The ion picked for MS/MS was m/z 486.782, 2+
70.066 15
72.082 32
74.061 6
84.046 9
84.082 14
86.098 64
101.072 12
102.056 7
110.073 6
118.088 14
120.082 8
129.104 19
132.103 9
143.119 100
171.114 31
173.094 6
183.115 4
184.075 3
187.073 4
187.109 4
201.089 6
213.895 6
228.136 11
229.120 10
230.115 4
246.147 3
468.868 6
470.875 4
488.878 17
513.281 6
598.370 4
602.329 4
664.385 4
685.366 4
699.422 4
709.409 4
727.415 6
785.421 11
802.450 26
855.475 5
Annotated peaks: 118.088 (y1 +V); 246.147 (y2 +Q); 802.450 (y7); 171.114 (b2 +GL); 228.136 (b3 +G); 513.281 (b5 +ER); 727.415 (b7 +IT); 855.475 (b8 +Q); 229.120 (y2-NH3); 598.370 (y5-H2O); 785.421 (y7-NH3); 709.409 (b7-H2O); 143.119 (a2); 699.422 (a7); 187.073 (int. GE); 230.115 (int. TQ); 72.082 (V immonium); 74.061 (T immonium); 84.046 (E-H2O immonium); 86.098 (L/I immonium); 101.072 (Q immonium); 102.056 (E immonium)
Proposed peptides:
1. GLGERITQV: very high
Monoisotopic mass: 971.5400 Da
Share of listed intensity explained: 73%
Backbone bonds with an ion: 5 of 8
Source protein: Gamma-aminobutyric acid receptor subunit alpha-5 (GABRA5, P31644)
Observed mass: 971.549 Da

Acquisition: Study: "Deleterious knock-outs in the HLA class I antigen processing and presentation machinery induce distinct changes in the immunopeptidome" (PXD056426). The analysed material came from Homo sapiens. Digestion protocol: none (no protease). Which instrument and fragmentation? Q Exactive HF and HCD.